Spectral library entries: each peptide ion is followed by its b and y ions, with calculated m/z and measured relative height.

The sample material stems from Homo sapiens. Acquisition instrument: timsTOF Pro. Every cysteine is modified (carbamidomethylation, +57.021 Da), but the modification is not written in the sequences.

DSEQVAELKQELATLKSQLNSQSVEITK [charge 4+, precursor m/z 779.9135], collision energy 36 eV
[332.109,55] (b3)
[361.245,71] (y3)
[402.727,6] (y7 2+)
[460.167,39] (b4)
[559.236,69] (b5)
[559.806,100] (y10 2+)
[589.356,84] (y5)
[629.302,58] (b11 2+)
[630.273,78] (b6)
[676.388,96] (y6)
[731.399,63] (y13 2+)
[759.316,19] (b7)
[804.446,31] (y7)
[838.465,59] (y15 2+)
[873.983,34] (y16 2+)
[891.478,25] (y8)
[892.475,55] (b16 2+)
[930.525,49] (y17 2+)
[995.047,61] (y18 2+)

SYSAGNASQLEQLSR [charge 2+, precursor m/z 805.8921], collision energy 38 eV
[251.103,54] (b2)
[262.151,65] (y2)
[503.294,16] (y4)
[580.236,38] (b6)
[632.336,57] (y5)
[651.273,33] (b7)
[745.420,47] (y6)
[866.364,35] (b9)
[873.479,38] (y7)
[960.511,100] (y8)
[1031.548,46] (y9)
[1145.591,54] (y10)
[1202.612,32] (y11)
[1236.549,39] (b12)
[1360.682,33] (y13)

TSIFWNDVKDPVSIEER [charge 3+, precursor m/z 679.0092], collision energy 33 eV
[304.162,38] (y2)
[433.204,74] (y3)
[449.239,43] (b4)
[546.280,57] (b9 2+)
[546.288,64] (y4)
[586.320,59] (y10 2+)
[633.320,64] (y5)
[635.319,34] (b5)
[652.320,56] (b11 2+)
[700.854,73] (y12 2+)
[701.854,66] (b12 2+)
[732.389,32] (y6)
[793.894,49] (y13 2+)
[829.441,56] (y7)
[867.428,51] (y14 2+)
[923.970,100] (y15 2+)
[944.468,33] (y8)
[963.457,34] (b8)
[967.486,25] (y16 2+)
[1072.563,18] (y9)
[1206.579,35] (b10)

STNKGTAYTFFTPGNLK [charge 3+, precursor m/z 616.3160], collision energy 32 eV
[295.151,43] (b6 2+)
[374.240,83] (y3)
[431.225,68] (b4)
[431.261,46] (y4)
[462.725,78] (b9 2+)
[488.246,7] (b5)
[528.314,65] (y5)
[589.294,33] (b6)
[629.362,58] (y6)
[660.317,100] (b12 2+)
[660.331,62] (b7)
[776.430,51] (y7)
[794.376,7] (b15 2+)
[823.394,14] (b8)
[923.499,74] (y8)
[924.442,72] (b9)
[1024.546,54] (y9)
[1218.579,24] (b11)

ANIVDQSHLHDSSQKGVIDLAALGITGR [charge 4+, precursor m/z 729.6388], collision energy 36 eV
[299.171,43] (b3)
[333.188,49] (y3)
[446.272,38] (y4)
[503.294,80] (y5)
[616.378,20] (y6)
[687.415,59] (y7)
[758.452,100] (y8)
[766.858,16] (b14 2+)
[830.906,20] (b15 2+)
[865.416,20] (b8)
[871.536,34] (y9)
[986.563,29] (y10)
[1150.585,38] (b22 2+)
[1202.141,55] (y23 2+)

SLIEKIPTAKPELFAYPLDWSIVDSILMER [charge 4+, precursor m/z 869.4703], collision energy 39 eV
[304.162,17] (y2)
[314.207,15] (b3)
[435.202,41] (y3)
[443.250,10] (b4)
[481.752,22] (y8 2+)
[541.334,11] (b10 2+)
[548.286,46] (y4)
[571.345,18] (b5)
[581.810,14] (y10 2+)
[654.382,15] (b12 2+)
[661.370,22] (y5)
[674.850,24] (y11 2+)
[684.429,60] (b6)
[710.924,11] (b13 2+)
[748.402,43] (y6)
[781.482,15] (b7)
[784.458,24] (b14 2+)
[819.977,26] (b15 2+)
[837.432,30] (y14 2+)
[863.429,100] (y7)
[882.529,10] (b8)
[901.509,22] (b16 2+)
[918.964,7] (y15 2+)
[950.035,17] (b17 2+)
[953.567,11] (b9)
[962.498,92] (y8)
[1006.577,10] (b18 2+)
[1064.090,19] (b19 2+)
[1075.582,33] (y9)
[1081.662,6] (b10)
[1162.614,23] (y10)
[1178.714,5] (b11)
[1200.646,6] (b21 2+)
[1257.188,6] (b22 2+)
[1306.722,14] (b23 2+)
[1307.757,10] (b12)
[1348.693,15] (y11)
[1463.720,8] (y12)

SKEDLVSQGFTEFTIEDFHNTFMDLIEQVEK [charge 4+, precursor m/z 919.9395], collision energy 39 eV
[429.750,72] (y7 2+)
[460.204,49] (b4)
[472.738,100] (b9 2+)
[503.282,82] (y4)
[552.784,96] (y9 2+)
[573.288,25] (b5)
[596.796,51] (b11 2+)
[632.325,39] (y5)
[672.356,71] (b6)
[734.851,61] (b13 2+)
[745.409,55] (y6)
[759.388,7] (b7)
[785.375,46] (b14 2+)
[802.393,53] (y13 2+)
[858.493,30] (y7)
[887.447,6] (b8)
[906.439,47] (b16 2+)
[933.441,48] (y15 2+)
[944.468,70] (b9)
[963.952,33] (b17 2+)
[973.520,60] (y8)
[997.962,49] (y16 2+)
[1054.504,76] (y17 2+)
[1091.537,18] (b10)
[1104.561,30] (y9)
[1105.028,71] (y18 2+)
[1106.016,41] (b19 2+)
[1178.562,60] (y19 2+)
[1251.629,36] (y10)
[1287.095,44] (b22 2+)
[1321.627,18] (b12)
[1352.615,14] (b23 2+)

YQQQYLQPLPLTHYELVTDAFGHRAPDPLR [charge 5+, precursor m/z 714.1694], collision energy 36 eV
[288.203,53] (y2)
[385.256,49] (y3)
[420.188,39] (b3)
[548.246,15] (b4)
[618.833,100] (y11 2+)
[711.310,20] (b5)
[824.394,75] (b6)
[951.973,52] (b15 2+)
[952.452,6] (b7)
[979.000,41] (y17 2+)
[1047.529,37] (y18 2+)
[1058.049,6] (b17 2+)
[1098.053,63] (y19 2+)
[1203.122,57] (y21 2+)

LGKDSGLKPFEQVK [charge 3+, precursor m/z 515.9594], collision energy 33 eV
[374.240,100] (y3)
[558.288,41] (b6)
[671.372,35] (b7)
[747.404,55] (y6)
[875.499,62] (y7)

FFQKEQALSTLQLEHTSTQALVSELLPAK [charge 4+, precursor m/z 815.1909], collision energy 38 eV
[276.152,40] (b4 2+)
[315.203,75] (y3)
[428.287,71] (y4)
[440.222,50] (b7 2+)
[541.371,41] (y5)
[551.298,52] (b4)
[670.413,49] (y6)
[680.340,85] (b5)
[757.445,51] (y7)
[767.917,100] (b13 2+)
[856.514,33] (y8)
[879.436,62] (b7)
[951.491,48] (b16 2+)
[969.598,56] (y9)
[992.520,89] (b8)
[995.007,90] (b17 2+)
[1045.531,63] (b18 2+)
[1079.552,10] (b9)
[1090.102,68] (y20 2+)
[1109.561,75] (b19 2+)
[1145.079,87] (b20 2+)
[1168.694,24] (y11)
[1201.621,70] (b21 2+)

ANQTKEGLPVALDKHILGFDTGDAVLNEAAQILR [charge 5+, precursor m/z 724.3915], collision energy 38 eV
[314.146,17] (b3)
[401.287,30] (y3)
[415.194,23] (b4)
[470.248,25] (b9 2+)
[519.783,40] (b10 2+)
[529.346,14] (y4)
[600.383,100] (y5)
[656.865,26] (y12 2+)
[671.420,82] (y6)
[672.331,31] (b6)
[729.353,12] (b7)
[800.462,22] (y7)
[801.934,24] (b15 2+)
[842.437,27] (b8)
[858.476,31] (b16 2+)
[914.505,51] (y8)
[943.528,3] (b18 2+)
[1027.589,22] (y9)
[1038.558,28] (b10)
[1074.576,28] (b20 2+)
[1109.595,23] (b11)
[1211.124,32] (b23 2+)
[1246.643,8] (b24 2+)

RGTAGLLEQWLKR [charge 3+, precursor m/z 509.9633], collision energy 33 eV
[416.298,27] (y3)
[430.243,46] (y6 2+)
[443.236,76] (b5)
[556.320,100] (b6)
[602.377,28] (y4)
[669.404,48] (b7)
[730.436,30] (y5)
[798.447,29] (b8)
[859.478,33] (y6)
[972.562,28] (y7)

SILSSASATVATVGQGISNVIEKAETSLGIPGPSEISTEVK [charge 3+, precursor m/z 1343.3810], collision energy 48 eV
[717.378,44] (b8)
[818.425,69] (b9)
[988.531,41] (b11)
[989.515,69] (y9)
[1036.542,77] (y20 2+)
[1046.536,45] (y10)
[1089.579,55] (b12)
[1143.589,56] (y11)
[1299.697,65] (y25 2+)
[1313.695,34] (y13)
[1373.727,50] (b15)
[1386.735,20] (b29 2+)
[1420.748,8] (y28 2+)
[1443.277,100] (b30 2+)